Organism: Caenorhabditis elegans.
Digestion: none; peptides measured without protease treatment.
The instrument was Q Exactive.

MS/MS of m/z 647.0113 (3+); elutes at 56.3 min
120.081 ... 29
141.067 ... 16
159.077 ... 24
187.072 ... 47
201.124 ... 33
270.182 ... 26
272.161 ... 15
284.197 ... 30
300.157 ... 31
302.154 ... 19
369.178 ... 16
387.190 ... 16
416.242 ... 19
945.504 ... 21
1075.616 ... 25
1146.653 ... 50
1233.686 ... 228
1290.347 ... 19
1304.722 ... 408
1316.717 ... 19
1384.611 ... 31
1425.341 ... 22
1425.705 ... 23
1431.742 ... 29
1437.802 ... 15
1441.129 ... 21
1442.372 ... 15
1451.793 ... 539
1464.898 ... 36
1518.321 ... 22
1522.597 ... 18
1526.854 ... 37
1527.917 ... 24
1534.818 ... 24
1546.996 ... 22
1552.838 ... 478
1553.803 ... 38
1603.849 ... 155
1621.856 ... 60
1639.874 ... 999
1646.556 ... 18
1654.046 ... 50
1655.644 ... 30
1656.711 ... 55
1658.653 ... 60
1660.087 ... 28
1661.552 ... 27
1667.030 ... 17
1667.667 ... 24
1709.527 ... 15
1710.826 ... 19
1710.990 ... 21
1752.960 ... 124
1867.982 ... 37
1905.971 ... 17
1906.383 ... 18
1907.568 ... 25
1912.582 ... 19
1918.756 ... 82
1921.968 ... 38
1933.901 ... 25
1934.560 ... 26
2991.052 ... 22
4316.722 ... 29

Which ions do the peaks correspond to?
y9: 1075.616
y10: 1146.653
y11: 1233.686
y12: 1304.722
y13: 1451.793
y14: 1552.838
y15: 1639.874
y16: 1752.960
y17: 1867.982
b2: 187.072
b3: 300.157
b4: 387.190
y8-17: 945.504
y14-18: 1534.818
y15-18: 1621.856
b4-18: 369.178
a2: 159.077
a3: 272.161
internal IS: 201.124
F immonium: 120.081

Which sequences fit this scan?
#1 ADISTFASAINNAGRLRY-[Amidated] | 99%

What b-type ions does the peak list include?
b2, b3 and b4.